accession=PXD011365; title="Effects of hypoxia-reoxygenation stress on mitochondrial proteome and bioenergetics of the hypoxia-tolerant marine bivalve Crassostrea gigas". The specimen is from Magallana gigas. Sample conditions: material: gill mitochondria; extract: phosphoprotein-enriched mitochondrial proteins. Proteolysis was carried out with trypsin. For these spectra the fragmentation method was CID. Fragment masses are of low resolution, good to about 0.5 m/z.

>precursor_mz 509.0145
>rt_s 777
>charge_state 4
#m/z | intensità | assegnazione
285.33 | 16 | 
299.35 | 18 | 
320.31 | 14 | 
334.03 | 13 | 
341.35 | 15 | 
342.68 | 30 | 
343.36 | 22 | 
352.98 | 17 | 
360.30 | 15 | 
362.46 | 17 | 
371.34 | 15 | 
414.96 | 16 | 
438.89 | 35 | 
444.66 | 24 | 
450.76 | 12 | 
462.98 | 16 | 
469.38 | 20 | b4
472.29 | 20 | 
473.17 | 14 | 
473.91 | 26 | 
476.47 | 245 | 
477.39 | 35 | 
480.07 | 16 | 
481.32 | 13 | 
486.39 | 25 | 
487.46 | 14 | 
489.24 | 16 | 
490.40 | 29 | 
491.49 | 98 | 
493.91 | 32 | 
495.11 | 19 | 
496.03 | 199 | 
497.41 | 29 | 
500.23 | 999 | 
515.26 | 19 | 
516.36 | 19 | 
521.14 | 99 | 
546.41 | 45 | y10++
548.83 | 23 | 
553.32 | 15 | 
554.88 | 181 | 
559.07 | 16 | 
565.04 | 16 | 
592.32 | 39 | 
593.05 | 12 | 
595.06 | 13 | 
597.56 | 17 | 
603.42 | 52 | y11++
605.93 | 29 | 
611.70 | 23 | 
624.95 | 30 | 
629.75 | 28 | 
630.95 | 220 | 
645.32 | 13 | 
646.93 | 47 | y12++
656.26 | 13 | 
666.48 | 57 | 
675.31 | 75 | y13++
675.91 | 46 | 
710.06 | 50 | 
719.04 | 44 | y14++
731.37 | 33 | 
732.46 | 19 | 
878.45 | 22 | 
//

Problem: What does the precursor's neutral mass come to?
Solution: A neutral mass of 2032.029 Da follows from (m/z − 1.00728) × 4.

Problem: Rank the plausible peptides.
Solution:
1) KLVQQSGSNSQGDSLSNKR (confidence 99%)

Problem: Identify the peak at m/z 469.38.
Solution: The signal at m/z 469.38 is annotated b4: the first 4 residues (KLVQ), charge 1+.

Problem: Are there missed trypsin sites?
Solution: 2 missed, following K1 and K18.

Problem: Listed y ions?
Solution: y10, y11, y12, y13 and y14.

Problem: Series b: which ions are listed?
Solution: b4.